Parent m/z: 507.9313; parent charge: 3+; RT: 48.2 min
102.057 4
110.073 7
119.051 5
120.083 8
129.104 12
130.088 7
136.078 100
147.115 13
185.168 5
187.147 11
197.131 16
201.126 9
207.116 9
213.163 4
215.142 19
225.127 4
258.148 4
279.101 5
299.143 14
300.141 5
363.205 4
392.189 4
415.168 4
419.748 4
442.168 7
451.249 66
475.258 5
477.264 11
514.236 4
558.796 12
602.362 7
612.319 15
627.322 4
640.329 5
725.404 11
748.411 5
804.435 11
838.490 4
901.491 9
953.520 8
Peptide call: ELYYDIIHQAEK
Conf.: confident, 99%
Monoisotopic mass: 1520.7511 Da; Precursor error: +13.8 ppm; Order not fixed by the main ion series: E1-L2, Q9-E11
Ion assignments:
- a1, 102.057
- immonium H, 110.073
- y1-H2O, 129.104
- y1-NH3, 130.088
- immonium Y, 136.078
- y1, 147.115
- a2, 215.142
- b2-H2O, 225.127
- y2-H2O, 258.148
- int. YD, 279.101
- y6^2+, 363.205
- int. YDI, 392.189
- y7^2+, 419.748
- int. YYD, 442.168
- y4, 475.258
- y8^2+, 477.264
- y9^2+, 558.796
- y5, 612.319
- y10^2+, 640.329
- y6, 725.404
- y7, 838.490
- y8, 953.520

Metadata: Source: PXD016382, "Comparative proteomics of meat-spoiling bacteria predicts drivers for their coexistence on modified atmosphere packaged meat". Experimental condition: material: bacterial cells; medium: meat simulation medium; time: exponential growth phase. Digestion was done with trypsin. The measurements used Q Exactive HF-X as the mass spectrometer and HCD for fragmentation.